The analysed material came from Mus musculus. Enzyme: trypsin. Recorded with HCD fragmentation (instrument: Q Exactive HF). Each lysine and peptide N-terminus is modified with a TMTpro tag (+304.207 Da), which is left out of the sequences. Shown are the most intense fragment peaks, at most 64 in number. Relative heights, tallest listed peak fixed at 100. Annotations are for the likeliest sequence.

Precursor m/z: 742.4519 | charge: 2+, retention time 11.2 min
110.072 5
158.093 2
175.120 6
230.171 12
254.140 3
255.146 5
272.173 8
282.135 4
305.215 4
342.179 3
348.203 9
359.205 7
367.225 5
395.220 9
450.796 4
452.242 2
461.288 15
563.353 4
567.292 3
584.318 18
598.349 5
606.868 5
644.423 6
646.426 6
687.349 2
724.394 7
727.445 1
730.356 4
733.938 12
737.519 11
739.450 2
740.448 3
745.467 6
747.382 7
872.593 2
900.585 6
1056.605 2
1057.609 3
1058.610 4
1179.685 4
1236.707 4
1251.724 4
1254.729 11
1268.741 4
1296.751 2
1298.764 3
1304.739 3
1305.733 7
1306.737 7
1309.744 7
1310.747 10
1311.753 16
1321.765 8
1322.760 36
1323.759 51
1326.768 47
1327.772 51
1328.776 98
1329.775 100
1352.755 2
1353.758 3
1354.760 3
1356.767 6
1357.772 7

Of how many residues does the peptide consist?
7 amino acid residues.

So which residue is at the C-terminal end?
R, arginine.

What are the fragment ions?
- y1-NH3, 158.09
- y1, 175.12
- y2-NH3, 255.15
- y2, 272.17
- whole tag, 305.22
- y3-NH3, 342.18
- y3, 359.21
- b4++, 563.35
- y5-NH3, 567.29
- y5, 584.32
- b5-NH3++, 598.35
- b5++, 606.87
- y6-NH3, 730.36
- p-NH3++, 733.94
- b1, 737.52
- y6, 747.38
- a2, 872.59
- b2, 900.59

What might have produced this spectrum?
KYPQSPR
Match confidence: very high, 99%
Alternative assignments: nothing close

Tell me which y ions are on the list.
y1, y2, y3, y5 and y6.

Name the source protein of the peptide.
Aspartyl/asparaginyl beta-hydroxylase (Asph, Q8BSY0), residues 353 to 359.

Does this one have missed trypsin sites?
1; cleavage was missed after K1.